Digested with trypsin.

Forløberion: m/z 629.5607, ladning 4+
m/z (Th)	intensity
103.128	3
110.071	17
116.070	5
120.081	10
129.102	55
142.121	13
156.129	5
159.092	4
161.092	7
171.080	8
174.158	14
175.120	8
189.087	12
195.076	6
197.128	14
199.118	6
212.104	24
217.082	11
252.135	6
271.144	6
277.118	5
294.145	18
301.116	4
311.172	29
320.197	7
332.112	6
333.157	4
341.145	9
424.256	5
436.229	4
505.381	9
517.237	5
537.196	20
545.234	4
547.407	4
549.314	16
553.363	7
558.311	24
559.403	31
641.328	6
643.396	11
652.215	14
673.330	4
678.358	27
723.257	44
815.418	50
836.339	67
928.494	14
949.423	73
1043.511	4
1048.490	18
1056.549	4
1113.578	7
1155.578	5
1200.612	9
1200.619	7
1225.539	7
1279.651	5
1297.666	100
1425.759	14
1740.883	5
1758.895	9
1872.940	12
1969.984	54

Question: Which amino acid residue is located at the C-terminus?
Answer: The residue is arginine (R).

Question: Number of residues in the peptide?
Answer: It has 23 residues.

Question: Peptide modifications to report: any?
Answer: Nope.

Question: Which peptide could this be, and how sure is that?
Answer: ITSEDPNEGFKPSGGALHELNFR
Conf.: 99%

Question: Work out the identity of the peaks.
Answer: y1 (175.120) | y3 (436.229) | y4 (549.314) | y5 (678.358) | y6 (815.418) | y7 (928.494) | y9 (1056.549) | y10 (1113.578) | y11 (1200.612) | y12 (1297.666) | y13 (1425.759) | y16 (1758.895) | y17 (1872.940) | y18 (1969.984) | y12-H2O (1279.651) | y16-H2O (1740.883) | b2-H2O (197.128) | internal-NEG (301.116) | internal-PNE (341.145) | internal-PNEGF (545.234) | internal-PNEGFK (673.330) | immonium H (110.071) | immonium F (120.081)